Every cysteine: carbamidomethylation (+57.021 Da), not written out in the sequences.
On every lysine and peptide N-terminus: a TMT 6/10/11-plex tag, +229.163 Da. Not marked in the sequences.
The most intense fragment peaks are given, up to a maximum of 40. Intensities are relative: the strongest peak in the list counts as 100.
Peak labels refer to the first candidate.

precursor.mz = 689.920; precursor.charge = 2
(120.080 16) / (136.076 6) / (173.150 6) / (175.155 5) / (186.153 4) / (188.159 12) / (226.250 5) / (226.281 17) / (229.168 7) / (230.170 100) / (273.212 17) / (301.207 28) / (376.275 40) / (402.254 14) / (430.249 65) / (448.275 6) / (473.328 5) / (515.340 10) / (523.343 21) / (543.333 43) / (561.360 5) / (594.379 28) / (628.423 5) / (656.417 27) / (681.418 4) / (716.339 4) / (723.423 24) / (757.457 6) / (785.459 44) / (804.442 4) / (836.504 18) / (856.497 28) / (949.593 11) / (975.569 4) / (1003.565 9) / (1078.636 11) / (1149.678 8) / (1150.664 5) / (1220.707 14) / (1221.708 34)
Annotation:
y1 +K 376.275
y2 +F 523.343
y3 +A 594.379
y4 +E 723.423
y5 +L 836.504
y6 +L 949.593
y7 +E 1078.636
b1 +A 301.207
b2 +E 430.249
b3 +L 543.333
b4 +L 656.417
b5 +E 785.459
b6 +A 856.497
b7 +F 1003.565
a1 273.212
a2 402.254
a3 515.340
a4 628.423
a7 975.569
immonium F 120.080
whole tag 230.170
Peptide call: AELLEAFK, probability 0.99
Mods: only the fixed ones; Monoisotopic mass: 1377.8273 Da; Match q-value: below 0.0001; From protein: BLOC-2 complex member HPS3 (HPS3, Q969F9); Observed mass: 1377.825 Da

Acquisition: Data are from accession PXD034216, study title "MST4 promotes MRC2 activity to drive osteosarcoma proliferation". The sample was taken from Homo sapiens. Sample conditions: strain: SaOS-2; material: osteosarcoma cells; tmt mix: MST4 overexpression and empty vector control, three replicates each. enzyme=trypsin. Peptides were fragmented with HCD and the spectra were recorded on Orbitrap Fusion.